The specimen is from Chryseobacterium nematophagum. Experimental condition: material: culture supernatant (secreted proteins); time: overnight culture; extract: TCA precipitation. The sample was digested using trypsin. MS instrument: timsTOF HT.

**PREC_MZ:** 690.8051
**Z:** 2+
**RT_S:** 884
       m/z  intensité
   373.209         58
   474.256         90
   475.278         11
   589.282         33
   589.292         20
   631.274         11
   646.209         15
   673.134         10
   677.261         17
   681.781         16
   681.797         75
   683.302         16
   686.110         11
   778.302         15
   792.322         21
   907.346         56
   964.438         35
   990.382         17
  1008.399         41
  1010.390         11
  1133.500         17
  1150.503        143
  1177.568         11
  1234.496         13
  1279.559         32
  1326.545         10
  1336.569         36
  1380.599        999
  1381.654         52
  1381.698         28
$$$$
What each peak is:
y3+ +PEK: 373.209
y4+ +T: 474.256
y5+ +N[Deamidated]: 589.282
y8+ +SC[Carbamidomethyl]K: 964.438
y10+ +GE: 1150.503
y11+ +E: 1279.559
b7+: 792.322
b8+ +N[Deamidated]: 907.346
b9+ +T: 1008.399
b11+ +PE: 1234.496
y11-H2O++: 631.274
b6-H2O+: 646.209
b9-H2O+: 990.382
parent-H2O++: 681.797
parent+: 1380.599
Candidates: {"TEGESC[Carbamidomethyl]KN[Deamidated]TPEK": 0.99}
Modifications: carbamidomethylation on C6 and deamidation on N8 | Calculated monoisotopic mass: 1379.5875 Da | Precursor mass error: +5.9 ppm | Cleavages seen: 7 of 11 | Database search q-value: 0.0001 | Observed mass: 1379.596 Da | Residues whose order the peaks leave open: G3-E4, S5-K7, P10-E11